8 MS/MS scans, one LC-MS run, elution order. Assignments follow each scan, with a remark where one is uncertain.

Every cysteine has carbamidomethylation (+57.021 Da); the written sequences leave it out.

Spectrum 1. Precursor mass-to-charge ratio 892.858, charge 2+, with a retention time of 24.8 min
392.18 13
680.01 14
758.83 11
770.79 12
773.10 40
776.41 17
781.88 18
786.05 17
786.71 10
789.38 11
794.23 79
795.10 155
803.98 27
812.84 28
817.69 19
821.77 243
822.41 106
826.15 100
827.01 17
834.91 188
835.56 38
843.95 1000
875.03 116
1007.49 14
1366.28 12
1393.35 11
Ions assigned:
mz,ion
392.18,y4
875.03,b7
843.95,parent-98^2+
Candidates, best first:
1) TS[Phospho]RDAS[Phospho]PSSSSAVASSK (tentative)
2) T[Phospho]SRDAS[Phospho]PSSSSAVASSK (doubtful)
The site of the modification is ambiguous.

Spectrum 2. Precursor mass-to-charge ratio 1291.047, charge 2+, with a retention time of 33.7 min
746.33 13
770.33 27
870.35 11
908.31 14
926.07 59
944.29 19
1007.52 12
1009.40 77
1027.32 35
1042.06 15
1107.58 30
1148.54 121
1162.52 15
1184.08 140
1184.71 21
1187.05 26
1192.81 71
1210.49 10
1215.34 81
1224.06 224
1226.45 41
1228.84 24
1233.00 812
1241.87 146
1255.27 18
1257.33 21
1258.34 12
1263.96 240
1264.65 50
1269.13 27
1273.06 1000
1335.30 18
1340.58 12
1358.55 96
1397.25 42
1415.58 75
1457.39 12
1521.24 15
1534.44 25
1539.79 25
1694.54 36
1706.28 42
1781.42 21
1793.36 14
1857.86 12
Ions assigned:
mz,ion
1148.54,y11
1358.55,y13 +PL
1539.79,y14 +T[Phospho]
1226.45,y22^2+
944.29,b9-98
1415.58,b12-18
1241.87,parent-98^2+
Candidates, best first:
1) EQGTESRSS[Phospho]T[Phospho]PLPTVSSSAENTR (doubtful)
2) EQGTESRS[Phospho]ST[Phospho]PLPTVSSSAENTR (doubtful)
3) EQGTES[Phospho]RSST[Phospho]PLPTVSSSAENTR (doubtful)
4) EQGT[Phospho]ESRSST[Phospho]PLPTVSSSAENTR (doubtful)
The site of the modification is ambiguous.

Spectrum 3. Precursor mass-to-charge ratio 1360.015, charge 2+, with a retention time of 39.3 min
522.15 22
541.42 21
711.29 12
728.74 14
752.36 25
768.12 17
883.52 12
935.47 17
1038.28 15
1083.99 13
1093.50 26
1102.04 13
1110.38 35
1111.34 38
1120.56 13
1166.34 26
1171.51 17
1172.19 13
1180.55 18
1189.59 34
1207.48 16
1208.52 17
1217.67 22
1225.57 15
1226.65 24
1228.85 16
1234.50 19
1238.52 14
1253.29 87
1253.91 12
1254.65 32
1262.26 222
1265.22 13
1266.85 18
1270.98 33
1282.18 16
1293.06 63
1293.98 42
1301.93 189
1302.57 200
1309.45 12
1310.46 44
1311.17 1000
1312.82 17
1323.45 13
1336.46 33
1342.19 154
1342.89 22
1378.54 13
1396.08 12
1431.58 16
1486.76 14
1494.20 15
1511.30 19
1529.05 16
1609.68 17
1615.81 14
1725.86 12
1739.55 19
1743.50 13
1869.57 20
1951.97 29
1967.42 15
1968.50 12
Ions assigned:
mz,ion
1110.38,y10
1189.59,y20^2+
1310.46,y22^2+ +IE
752.36,b6
1093.50,y10-17
711.29,b7-98
1301.93,y22-18^2+ or y22-17^2+
1311.17,parent-98^2+
Candidates, best first:
1) VIENT[Phospho]DGS[Phospho]EEEMDARDSDFNGTK (confident)
Formula: C102H161N29O52P2S
Explained intensity: 45%
Backbone bonds with an ion: 4 of 22
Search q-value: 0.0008

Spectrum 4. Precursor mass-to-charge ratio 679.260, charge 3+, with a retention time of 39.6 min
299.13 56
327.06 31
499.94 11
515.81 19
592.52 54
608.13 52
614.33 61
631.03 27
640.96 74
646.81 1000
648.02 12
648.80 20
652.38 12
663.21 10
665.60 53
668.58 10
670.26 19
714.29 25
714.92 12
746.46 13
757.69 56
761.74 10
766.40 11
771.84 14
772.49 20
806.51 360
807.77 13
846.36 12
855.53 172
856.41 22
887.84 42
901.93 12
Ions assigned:
mz,ion
631.03,y10^2+
714.29,y11^2+ +S[Phospho]
855.53,y13^2+ +S[Phospho]D
327.06,b2 +YY
665.60,y11-98^2+
806.51,y13-98^2+
887.84,y14-98^2+
592.52,y14-98^3+
299.13,a2
646.81,parent-98^3+
Candidates, best first:
1) YYS[Phospho]DS[Phospho]DDELTVEQRR (confident)
Formula: C78H120N22O38P2
Explained intensity: 79%
Backbone bonds with an ion: 3 of 14
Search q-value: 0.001

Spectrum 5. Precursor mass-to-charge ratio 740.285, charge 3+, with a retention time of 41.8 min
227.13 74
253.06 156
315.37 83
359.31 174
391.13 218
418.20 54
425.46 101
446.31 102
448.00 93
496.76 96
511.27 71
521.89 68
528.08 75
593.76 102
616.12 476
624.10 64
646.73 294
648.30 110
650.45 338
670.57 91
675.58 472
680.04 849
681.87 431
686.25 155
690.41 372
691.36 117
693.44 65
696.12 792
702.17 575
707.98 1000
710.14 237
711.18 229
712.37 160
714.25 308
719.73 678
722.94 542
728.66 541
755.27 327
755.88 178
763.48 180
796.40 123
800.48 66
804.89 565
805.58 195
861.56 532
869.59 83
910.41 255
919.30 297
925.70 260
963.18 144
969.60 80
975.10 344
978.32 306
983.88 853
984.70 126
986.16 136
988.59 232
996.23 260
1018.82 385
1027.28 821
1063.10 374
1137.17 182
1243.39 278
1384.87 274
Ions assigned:
mz,ion
253.06,y2 +SF
710.14,y6
690.41,y12^2+
719.73,b13^2+
755.27,b14^2+ +A
804.89,b15^2+ +V
919.30,b17^2+ +ND
983.88,b18^2+ +E
1027.28,b19^2+ +S
693.44,y6-17
521.89,b11-98^2+
910.41,b17-18^2+
975.10,b18-18^2+
978.32,b19-98^2+
707.98,parent-98^3+
Candidates, best first:
1) GSSRSST[Phospho]PKGDMS[Phospho]AVNDESF (doubtful)
2) GSSRSS[Phospho]TPKGDMS[Phospho]AVNDESF (doubtful)
3) GSSRSS[Phospho]T[Phospho]PKGDMSAVNDESF (doubtful)
4) GSSRS[Phospho]STPKGDMS[Phospho]AVNDESF (doubtful)
The site of the modification is ambiguous.

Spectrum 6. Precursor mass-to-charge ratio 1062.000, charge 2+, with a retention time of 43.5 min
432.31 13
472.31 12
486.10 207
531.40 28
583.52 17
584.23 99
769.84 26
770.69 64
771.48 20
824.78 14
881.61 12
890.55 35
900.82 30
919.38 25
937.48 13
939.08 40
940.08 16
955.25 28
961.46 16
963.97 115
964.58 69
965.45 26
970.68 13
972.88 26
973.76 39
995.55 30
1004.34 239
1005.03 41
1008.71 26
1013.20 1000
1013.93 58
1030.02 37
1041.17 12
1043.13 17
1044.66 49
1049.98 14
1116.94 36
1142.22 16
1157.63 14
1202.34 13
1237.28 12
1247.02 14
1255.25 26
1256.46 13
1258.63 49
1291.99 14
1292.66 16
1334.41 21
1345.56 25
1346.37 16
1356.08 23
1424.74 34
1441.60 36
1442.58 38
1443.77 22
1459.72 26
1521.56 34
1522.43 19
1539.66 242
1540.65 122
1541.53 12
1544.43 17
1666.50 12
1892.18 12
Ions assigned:
mz,ion
531.40,y5
1345.56,y13
1442.58,y14 +P
1539.66,y15 +P
939.08,y17^2+ +RT[Phospho]
584.23,b4
1521.56,b13
919.38,y9-18
1424.74,y14-18
486.10,b4-98
955.25,b8-17
1013.20,parent-98^2+
1346.37,y13 iso1
1443.77,y14 iso1
1522.43,b13 iso1
1540.65,y15 iso1
Candidates, best first:
1) MDRT[Phospho]PPPPTLS[Phospho]PAAVTVGR (fairly confident)
Formula: C85H145N25O32P2S
Explained intensity: 57%
Backbone bonds with an ion: 6 of 18

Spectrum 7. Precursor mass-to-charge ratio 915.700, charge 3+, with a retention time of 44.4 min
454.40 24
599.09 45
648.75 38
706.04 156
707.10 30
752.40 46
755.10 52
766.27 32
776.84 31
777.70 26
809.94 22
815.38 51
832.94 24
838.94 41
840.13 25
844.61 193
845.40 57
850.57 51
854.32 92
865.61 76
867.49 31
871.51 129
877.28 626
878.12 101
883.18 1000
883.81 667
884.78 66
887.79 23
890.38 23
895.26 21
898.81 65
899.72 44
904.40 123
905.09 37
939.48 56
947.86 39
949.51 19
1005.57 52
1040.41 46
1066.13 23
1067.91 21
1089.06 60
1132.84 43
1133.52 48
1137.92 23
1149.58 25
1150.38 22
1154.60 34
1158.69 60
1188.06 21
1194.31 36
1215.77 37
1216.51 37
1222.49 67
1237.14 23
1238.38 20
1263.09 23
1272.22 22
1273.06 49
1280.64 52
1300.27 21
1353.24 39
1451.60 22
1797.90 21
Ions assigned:
mz,ion
752.40,y6
867.49,y7 +D
706.04,y12^2+
947.86,y16^2+
1005.57,y17^2+ +D
1089.06,y18^2+ +S[Phospho]
1280.64,y21^2+ +ES[Phospho]S
854.32,y21^3+
1300.27,b22^2+
1451.60,b13-98
1194.31,b21-98^2+
883.18,parent-98^3+
Candidates, best first:
1) GQES[Phospho]SS[Phospho]DQEQVDVESIDFSKENK (tentative)
2) GQESS[Phospho]S[Phospho]DQEQVDVESIDFSKENK (doubtful)
3) GQES[Phospho]S[Phospho]SDQEQVDVESIDFSKENK (doubtful)
The site of the modification is ambiguous.

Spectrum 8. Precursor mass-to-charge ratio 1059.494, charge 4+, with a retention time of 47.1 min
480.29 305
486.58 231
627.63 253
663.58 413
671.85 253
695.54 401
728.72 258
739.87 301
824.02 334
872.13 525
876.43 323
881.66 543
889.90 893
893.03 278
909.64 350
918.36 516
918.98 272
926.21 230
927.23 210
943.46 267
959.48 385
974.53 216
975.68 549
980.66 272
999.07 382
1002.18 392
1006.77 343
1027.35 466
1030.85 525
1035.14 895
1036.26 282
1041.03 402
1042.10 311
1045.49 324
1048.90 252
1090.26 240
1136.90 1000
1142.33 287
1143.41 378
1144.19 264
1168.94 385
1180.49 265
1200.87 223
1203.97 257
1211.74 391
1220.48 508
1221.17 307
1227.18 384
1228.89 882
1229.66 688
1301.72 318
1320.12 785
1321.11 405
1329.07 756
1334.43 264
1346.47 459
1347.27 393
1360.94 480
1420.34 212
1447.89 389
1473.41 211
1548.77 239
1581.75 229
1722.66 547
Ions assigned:
mz,ion
695.54,y7
959.48,y9 +PS[Phospho]
671.85,y12^2+ +S[Phospho]DT
728.72,y13^2+ +N
893.03,y16^2+ +QIS
1143.41,y21^2+
1200.87,y22^2+ +N
1228.89,y23^2+ +G
1329.07,y25^2+ +SI
1203.97,y34^3+
889.90,b17^2+
918.98,b18^2+ +G
975.68,b19^2+ +N
1420.34,y27-18^2+
1035.14,parent-98^4+
Candidates, best first:
1) VTPLQSPIDKPSDSLSIGNGDNSQQISNS[Phospho]DTPS[Phospho]PPPGLSK (doubtful)
2) VTPLQSPIDKPSDSLSIGNGDNSQQISNSDT[Phospho]PS[Phospho]PPPGLSK (doubtful)
3) VTPLQSPIDKPSDSLSIGNGDNSQQIS[Phospho]NSDTPS[Phospho]PPPGLSK (doubtful)
4) VTPLQSPIDKPSDSLSIGNGDNS[Phospho]QQISNSDTPS[Phospho]PPPGLSK (doubtful)
The site of the modification is ambiguous.

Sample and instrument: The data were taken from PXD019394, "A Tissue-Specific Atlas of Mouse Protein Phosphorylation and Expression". Species: Mus musculus. Sample details: run type: fraction series; material: testis; extract: phosphopeptides, SCX-IMAC enrichment; fraction: 5. Digestion was done with trypsin. Which instrument and fragmentation? LTQ Orbitrap and CID. Expect fragment mass errors of up to 0.5 m/z.